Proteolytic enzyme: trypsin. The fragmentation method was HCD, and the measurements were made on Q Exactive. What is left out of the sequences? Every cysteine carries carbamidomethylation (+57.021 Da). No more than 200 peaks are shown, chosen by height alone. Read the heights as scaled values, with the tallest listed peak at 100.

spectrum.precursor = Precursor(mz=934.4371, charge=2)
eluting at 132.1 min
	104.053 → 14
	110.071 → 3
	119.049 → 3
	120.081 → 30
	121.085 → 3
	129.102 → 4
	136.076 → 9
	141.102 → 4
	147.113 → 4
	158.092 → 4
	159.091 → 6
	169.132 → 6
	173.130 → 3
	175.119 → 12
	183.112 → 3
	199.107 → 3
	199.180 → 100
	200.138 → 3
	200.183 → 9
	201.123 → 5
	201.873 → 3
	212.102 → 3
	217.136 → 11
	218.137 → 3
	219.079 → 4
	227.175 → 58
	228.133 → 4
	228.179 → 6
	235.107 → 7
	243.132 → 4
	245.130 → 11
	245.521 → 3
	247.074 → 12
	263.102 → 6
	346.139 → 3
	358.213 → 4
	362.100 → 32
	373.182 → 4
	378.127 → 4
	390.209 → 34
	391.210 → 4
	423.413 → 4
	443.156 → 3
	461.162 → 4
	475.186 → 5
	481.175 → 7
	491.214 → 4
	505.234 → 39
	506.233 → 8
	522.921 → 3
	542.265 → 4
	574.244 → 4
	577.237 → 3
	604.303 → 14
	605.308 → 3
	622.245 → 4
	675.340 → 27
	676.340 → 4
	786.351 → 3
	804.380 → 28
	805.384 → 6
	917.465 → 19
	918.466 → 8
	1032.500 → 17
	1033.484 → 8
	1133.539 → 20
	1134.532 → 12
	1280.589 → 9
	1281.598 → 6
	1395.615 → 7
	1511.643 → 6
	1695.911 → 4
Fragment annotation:
y1	175.119
y3	390.209
y4	505.234
y5	604.303
y6	675.340
y7	804.380
y8	917.465
y9	1032.500
y10	1133.539
b2	227.175
b3	358.213
y1-NH3	158.092
y3-NH3	373.182
a2	199.180
internal-IM-CO	217.136
internal-MD-CO	219.079
internal-DF-CO	235.107
internal-LE	243.132
internal-IM	245.130
internal-MD	247.074
internal-DF	263.102
internal-MDD	362.100
internal-DDF	378.127
internal-IMDD	475.186
Imm-M	104.053
Imm-F	120.081
Imm-F iso1	121.085
a2 iso1	200.183
internal-IM-CO iso1	218.137
b2 iso1	228.179
y3 iso1	391.210
y4 iso1	506.233
y5 iso1	605.308
y6 iso1	676.340
y7 iso1	805.384
y8 iso1	918.466
y10 iso1	1134.532
Suggested sequence: LIMDDFTDLEAVDTNR
P(correct): 0.99
Modifications: none; Molecular formula: C79H126N20O30S; Mass error: -3.9 ppm; Intensity explained: 79%; Backbone bonds with an ion: 11 of 15; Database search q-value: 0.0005; Measured neutral mass: 1866.860 Da